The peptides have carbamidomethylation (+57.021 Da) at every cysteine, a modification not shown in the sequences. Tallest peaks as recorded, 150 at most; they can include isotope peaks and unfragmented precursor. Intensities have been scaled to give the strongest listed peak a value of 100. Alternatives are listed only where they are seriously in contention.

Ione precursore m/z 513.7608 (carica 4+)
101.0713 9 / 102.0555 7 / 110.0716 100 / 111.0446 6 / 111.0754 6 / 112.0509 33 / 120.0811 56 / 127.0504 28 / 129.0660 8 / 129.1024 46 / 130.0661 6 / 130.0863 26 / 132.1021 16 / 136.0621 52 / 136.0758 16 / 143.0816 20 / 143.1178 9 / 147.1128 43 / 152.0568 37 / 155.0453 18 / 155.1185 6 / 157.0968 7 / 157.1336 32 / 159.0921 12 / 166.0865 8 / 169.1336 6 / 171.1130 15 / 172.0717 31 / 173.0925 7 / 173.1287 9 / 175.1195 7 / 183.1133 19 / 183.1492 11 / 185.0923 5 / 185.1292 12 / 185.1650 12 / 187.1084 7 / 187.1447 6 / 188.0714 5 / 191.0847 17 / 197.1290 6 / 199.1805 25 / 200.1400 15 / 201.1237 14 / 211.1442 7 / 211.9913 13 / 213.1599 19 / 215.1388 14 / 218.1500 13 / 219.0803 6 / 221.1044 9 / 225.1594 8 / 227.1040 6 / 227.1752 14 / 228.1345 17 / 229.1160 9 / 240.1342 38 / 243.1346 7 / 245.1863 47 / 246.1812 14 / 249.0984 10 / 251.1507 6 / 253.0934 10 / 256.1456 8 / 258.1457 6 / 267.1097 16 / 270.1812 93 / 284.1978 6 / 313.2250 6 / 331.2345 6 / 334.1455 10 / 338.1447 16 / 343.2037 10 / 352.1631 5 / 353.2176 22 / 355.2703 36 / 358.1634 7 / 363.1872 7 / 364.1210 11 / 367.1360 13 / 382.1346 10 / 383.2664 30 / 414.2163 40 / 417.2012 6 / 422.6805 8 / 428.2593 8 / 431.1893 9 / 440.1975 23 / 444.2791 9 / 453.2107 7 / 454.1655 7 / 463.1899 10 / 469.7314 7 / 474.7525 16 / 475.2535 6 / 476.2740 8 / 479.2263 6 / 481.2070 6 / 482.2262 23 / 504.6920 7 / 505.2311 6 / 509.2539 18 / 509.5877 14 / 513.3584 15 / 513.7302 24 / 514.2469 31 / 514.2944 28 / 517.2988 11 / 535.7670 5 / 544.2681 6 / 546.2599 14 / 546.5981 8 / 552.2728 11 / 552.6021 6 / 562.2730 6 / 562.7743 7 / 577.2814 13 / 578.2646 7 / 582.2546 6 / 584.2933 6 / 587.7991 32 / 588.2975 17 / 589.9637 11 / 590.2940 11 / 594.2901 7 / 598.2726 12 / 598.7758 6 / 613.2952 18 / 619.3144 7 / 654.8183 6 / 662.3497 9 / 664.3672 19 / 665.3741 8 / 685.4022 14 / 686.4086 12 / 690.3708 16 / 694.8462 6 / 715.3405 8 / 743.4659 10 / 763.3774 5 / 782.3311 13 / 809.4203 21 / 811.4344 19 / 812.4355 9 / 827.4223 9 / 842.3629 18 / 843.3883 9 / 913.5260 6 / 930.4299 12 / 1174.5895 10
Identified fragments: [(102.0555, "E immonium"), (110.0716, "H immonium"), (111.0754, "H immonium isotope"), (120.0811, "F immonium"), (129.1024, "y1-H2O"), (130.0863, "y1-NH3"), (147.1128, "y1"), (155.0453, "b2-NH3"), (172.0717, "b2"), (200.1400, "y2-H2O"), (201.1237, "y2-NH3"), (218.1500, "y2"), (313.2250, "y3-H2O"), (331.2345, "y3"), (352.1631, "internal-HDV"), (382.1346, "internal-EHD"), (474.7525, "y8 2+"), (475.2535, "y8 2+ isotope"), (481.2070, "internal-EHDV"), (509.2539, "y13 3+"), (509.5877, "y13 3+ isotope"), (517.2988, "y5"), (552.2728, "y14 3+"), (552.6021, "y14 3+ isotope"), (587.7991, "y10 2+"), (588.2975, "y10 2+ isotope"), (589.9637, "y15 3+"), (590.2940, "y15 3+ isotope"), (664.3672, "y6"), (665.3741, "y6 isotope"), (763.3774, "y13 2+"), (811.4344, "y7"), (812.4355, "y7 isotope"), (1174.5895, "y10")]
First choice: GNIIEHDVPEHFFGELAK
Confidence in the match: almost certain
Calculated mass: 2051.0112 Da
Precursor error: +1.4 ppm
Intensity explained: 28%
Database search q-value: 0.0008
Protein: Elongation factor 3A (YEF3, P16521)
Location: 39-56
Organism: Saccharomyces cerevisiae

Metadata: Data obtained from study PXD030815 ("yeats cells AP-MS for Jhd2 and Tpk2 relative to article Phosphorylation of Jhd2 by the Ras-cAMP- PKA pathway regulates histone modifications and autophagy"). Sample source (organism): Saccharomyces cerevisiae. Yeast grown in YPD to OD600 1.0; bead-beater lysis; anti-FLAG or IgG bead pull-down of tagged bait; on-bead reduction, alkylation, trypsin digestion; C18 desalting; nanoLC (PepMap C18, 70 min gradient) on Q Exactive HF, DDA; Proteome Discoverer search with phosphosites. Sample details: material: affinity-purified protein complexes from cell lysate; medium: YPD rich medium; time: grown to OD600 1.0; extract: anti-FLAG or IgG bead affinity purification, on-bead trypsin digest. The protease here was trypsin. The measurements used Q Exactive HF as the mass spectrometer and HCD for fragmentation.